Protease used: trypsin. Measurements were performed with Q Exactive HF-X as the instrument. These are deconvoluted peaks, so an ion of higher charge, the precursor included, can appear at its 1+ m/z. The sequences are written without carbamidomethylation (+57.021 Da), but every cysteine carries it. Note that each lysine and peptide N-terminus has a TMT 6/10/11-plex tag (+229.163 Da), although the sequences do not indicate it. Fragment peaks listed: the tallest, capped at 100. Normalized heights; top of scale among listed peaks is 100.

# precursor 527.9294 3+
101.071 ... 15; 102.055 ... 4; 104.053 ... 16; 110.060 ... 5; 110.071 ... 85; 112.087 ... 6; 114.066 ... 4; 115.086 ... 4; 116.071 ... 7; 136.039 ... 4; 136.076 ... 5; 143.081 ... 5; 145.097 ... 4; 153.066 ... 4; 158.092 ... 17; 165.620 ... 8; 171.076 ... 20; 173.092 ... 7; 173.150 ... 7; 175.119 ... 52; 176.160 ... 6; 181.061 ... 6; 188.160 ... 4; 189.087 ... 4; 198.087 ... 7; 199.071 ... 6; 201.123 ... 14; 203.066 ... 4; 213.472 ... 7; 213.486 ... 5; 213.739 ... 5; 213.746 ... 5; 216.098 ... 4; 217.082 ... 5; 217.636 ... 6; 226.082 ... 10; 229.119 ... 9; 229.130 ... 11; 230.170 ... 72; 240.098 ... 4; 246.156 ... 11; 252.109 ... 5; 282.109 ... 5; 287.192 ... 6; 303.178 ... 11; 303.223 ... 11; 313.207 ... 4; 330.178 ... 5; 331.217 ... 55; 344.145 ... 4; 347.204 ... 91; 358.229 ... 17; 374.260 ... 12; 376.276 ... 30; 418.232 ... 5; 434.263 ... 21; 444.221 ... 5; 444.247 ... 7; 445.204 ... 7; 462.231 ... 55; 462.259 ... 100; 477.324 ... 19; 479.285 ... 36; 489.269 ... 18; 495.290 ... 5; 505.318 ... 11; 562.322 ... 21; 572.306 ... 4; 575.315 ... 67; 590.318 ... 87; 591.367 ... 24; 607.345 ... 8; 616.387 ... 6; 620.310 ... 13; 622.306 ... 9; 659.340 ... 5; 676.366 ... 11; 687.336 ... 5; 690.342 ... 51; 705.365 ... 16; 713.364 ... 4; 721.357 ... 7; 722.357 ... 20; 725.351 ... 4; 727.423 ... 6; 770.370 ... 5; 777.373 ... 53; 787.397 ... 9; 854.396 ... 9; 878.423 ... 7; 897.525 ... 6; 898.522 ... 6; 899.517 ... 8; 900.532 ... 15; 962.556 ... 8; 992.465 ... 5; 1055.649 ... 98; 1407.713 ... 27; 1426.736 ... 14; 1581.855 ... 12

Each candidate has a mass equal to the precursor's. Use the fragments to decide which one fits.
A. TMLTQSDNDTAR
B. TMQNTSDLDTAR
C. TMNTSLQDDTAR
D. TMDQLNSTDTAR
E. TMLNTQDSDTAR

(B)

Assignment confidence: almost certain
Annotation: 462.259 b2 | 347.204 y3 | 590.318 b3 | 230.170 intact tag | 575.315 y5 | 462.231 y4 | 331.217 b1 | 777.373 y7 | 175.119 y1 | 690.342 y6 | 562.322 a3 | 434.263 a2 | 171.076 internal TS-18 | 158.092 y1-17 | 104.053 imm M | 101.071 imm Q | 201.123 internal DL-28 | 246.156 y2 | 303.223 a1 | 229.130 y2-17 | 787.397 b5-18 | 229.119 internal DL | 445.204 y4-17 | 878.423 y8 | 444.247 b2-18 | 198.087 internal NT-18 | 173.092 internal TA | 112.087 imm R-17 | 199.071 internal DT-18 | 444.221 y4-18 | 992.465 y9 | 687.336 b4-17 | 330.178 y3-17 | 217.082 internal DT | 216.098 internal NT | 145.097 internal TA-28 | 572.306 b3-18 | 189.087 internal TS | 203.066 internal SD | 344.145 internal DLD